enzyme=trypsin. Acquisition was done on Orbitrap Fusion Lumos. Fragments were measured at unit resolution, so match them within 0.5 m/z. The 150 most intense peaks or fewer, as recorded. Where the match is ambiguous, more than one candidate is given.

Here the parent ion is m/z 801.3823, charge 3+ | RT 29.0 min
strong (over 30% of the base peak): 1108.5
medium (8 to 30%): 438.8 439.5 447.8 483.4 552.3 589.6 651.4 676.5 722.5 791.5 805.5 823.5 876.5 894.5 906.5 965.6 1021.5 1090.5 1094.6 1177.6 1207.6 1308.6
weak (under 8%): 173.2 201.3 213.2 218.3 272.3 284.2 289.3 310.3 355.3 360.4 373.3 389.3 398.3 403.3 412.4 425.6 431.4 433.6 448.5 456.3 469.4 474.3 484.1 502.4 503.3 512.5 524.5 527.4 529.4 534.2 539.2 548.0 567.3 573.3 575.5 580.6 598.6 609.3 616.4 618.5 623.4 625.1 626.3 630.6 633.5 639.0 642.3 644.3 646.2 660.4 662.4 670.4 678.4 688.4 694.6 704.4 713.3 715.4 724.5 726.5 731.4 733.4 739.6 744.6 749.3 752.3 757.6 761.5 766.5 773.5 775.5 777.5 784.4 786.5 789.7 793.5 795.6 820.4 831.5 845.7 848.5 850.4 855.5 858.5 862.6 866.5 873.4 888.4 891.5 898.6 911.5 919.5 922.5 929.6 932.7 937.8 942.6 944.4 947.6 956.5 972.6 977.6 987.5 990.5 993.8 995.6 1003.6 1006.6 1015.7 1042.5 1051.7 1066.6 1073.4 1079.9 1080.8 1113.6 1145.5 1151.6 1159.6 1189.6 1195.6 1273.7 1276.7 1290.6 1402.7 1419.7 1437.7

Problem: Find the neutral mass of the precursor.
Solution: Using (m/z − 1.00728) × 3, the mass is 2401.125 Da.

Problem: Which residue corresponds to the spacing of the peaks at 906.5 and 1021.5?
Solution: The residue matching the gap of 115.0 is aspartate (D), residue mass 115.0.

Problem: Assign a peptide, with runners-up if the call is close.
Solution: TAHEIVATAAETVSDDDSSAAAAAK
How sure: confident, 99%

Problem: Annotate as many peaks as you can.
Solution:
m/z 173.2: b2
m/z 201.3: y2-NH3
m/z 218.3: y2
m/z 289.3: y3
m/z 310.3: b3
m/z 360.4: y4
m/z 431.4: y5
m/z 447.8: b9++
m/z 483.4: b10++
m/z 502.4: y6
m/z 503.3: y6 13C
m/z 552.3: b5
m/z 589.6: y7 or b12-H2O++
m/z 651.4: b6
m/z 676.5: y8
m/z 704.4: b7-H2O
m/z 722.5: b7
m/z 791.5: y9
m/z 805.5: b8-H2O
m/z 823.5: b8
m/z 876.5: y19++ or b9-H2O
m/z 894.5: b9
m/z 906.5: y10
m/z 947.6: b10-H2O
m/z 965.6: b10
m/z 1021.5: y11
m/z 1090.5: y12-H2O
m/z 1094.6: b11
m/z 1108.5: y12
m/z 1177.6: b12-H2O
m/z 1195.6: b12
m/z 1207.6: y13
m/z 1308.6: y14
m/z 1437.7: y15

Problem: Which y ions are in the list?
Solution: y2, y3, y4, y5, y6, y8, y9, y10, y11, y12, y13, y14 and y15.

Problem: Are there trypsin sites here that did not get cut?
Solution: None were missed.

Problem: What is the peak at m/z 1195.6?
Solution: You are looking at b12 at m/z 1195.6, which corresponds to the first 12 residues (TAHEIVATAAET), charge 1+.